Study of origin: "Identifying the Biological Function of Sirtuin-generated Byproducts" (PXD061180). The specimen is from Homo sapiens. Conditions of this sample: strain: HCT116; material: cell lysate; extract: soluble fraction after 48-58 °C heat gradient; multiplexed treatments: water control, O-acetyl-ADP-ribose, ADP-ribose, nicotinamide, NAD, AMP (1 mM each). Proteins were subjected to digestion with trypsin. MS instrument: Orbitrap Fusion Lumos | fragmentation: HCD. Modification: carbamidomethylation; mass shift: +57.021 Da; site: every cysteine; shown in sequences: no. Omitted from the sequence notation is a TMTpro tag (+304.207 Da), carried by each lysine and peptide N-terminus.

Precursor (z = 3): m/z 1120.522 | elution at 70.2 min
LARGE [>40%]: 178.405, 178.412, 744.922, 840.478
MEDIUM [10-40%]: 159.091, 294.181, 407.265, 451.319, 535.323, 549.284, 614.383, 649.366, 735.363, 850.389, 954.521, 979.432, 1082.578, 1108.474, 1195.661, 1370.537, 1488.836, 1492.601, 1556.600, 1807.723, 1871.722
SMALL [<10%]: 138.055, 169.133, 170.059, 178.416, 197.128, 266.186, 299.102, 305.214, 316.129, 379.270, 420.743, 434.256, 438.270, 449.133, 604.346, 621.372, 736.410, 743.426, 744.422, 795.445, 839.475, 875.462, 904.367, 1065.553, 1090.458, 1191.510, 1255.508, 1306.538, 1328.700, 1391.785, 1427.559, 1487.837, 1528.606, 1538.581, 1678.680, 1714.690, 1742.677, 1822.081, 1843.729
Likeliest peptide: EDWDEEM(ox)DGEWEPPVIQNPEYK (99%)
Chemical formula: C137[13C]14H217N29[15N]4O51S | Calculated monoisotopic mass: 3358.5473 Da | Intensity explained: 80% | Cleavages seen: 20 of 21 | From protein: Calreticulin (CALR, P27797) | Protein positions: 251-272 | Taxon: Homo sapiens | Peptide ends: one end was not made by the enzyme
Annotated peaks: 451.319: y1, 614.383: y2, 743.426: y3, 840.478: y4, 420.743: y4^2+, 954.521: y5, 1082.578: y6, 1195.661: y7, 1391.785: y9, 1488.836: y10, 744.922: y10^2+, 434.256: b1, 549.284: b2, 735.363: b3, 850.389: b4, 979.432: b5, 1108.474: b6, 1255.508: b7, 1370.537: b8, 1427.559: b9, 1556.600: b10, 1742.677: b11, 1871.722: b12, 1065.553: y6-NH3, 736.410: y10-NH3^2+, 1090.458: b6-H2O, 1191.510: b7-CH4SO, 1306.538: b8-CH4SO, 1492.601: b10-CH4SO, 1538.581: b10-H2O, 1678.680: b11-CH4SO, 1807.723: b12-CH4SO, 1528.606: a10, 1714.690: a11, 1843.729: a12, 169.133: internal PV-CO, 197.128: internal PV, 294.181: internal PPV, 316.129: internal EW, 407.265: internal PPVI, 438.270: internal PVIQ, 449.133: internal EM(ox)DG, 535.323: internal PPVIQ, 649.366: internal PPVIQN, 159.091: imm W, 305.214: whole tag